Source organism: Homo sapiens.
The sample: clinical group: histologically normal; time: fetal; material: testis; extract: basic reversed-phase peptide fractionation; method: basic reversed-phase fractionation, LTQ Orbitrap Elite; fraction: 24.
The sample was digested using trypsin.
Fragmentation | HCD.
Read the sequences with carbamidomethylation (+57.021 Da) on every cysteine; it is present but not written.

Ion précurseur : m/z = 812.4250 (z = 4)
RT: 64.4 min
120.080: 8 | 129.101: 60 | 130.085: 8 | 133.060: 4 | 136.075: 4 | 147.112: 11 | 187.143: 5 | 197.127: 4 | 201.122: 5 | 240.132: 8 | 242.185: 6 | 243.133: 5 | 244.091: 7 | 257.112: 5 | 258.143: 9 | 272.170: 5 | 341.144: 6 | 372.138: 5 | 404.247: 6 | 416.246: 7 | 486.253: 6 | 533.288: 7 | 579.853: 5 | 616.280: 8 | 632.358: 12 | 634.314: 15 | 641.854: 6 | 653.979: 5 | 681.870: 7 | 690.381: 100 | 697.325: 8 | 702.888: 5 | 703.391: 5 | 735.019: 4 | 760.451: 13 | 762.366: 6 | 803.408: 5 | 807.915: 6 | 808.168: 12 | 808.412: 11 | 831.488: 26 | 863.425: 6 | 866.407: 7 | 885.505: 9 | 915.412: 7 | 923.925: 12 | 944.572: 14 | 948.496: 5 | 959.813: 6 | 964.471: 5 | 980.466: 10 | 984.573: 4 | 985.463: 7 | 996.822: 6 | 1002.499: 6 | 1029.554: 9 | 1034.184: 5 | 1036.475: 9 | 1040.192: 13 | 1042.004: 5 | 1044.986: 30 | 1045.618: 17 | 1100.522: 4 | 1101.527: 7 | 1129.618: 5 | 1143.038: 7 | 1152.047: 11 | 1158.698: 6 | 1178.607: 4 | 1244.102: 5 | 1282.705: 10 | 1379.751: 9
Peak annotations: [(129.101, "y1-H2O"), (130.085, "y1-NH3"), (147.112, "y1"), (242.185, "b2"), (243.133, "internal-LE"), (258.143, "y2-H2O"), (404.247, "y3"), (416.246, "y7(2+)"), (486.253, "b4"), (533.288, "y4"), (579.853, "y10(2+)"), (616.280, "b15(3+)"), (632.358, "y5"), (653.979, "b16(3+)"), (760.451, "y6"), (807.915, "precursor-H2O(4+)"), (808.168, "precursor-NH3(4+)"), (808.412, "precursor-NH3(4+) 13C"), (831.488, "y7"), (866.407, "b14(2+)"), (915.412, "b15-NH3(2+)"), (923.925, "b15(2+)"), (944.572, "y8"), (980.466, "b16(2+)"), (1002.499, "y25(3+)"), (1034.184, "b26(3+)"), (1036.475, "b17-NH3(2+)"), (1040.192, "y26(3+)"), (1044.986, "b17(2+)"), (1045.618, "y9"), (1101.527, "b18(2+)"), (1143.038, "b19-H2O(2+)"), (1152.047, "b19(2+)"), (1158.698, "y10"), (1244.102, "b21(2+)")]
Proposed sequence: KLEDECSELKRDIDDLELTLAKVEKEK
Confidence in the match: 99%
Modifications: only the fixed ones
Formula: C138H236N36O51S
Theoretical neutral mass: 3245.6701 Da
Error: +0.2 ppm
Cleavages seen: 15 of 26
Source protein: Myosin-7 (MYH7, P12883)
Residues: 942-968
Protein's organism: Homo sapiens
Measured neutral mass: 3245.671 Da
Residues the ladder does not order: E3-D4, E5-D14, K25-E26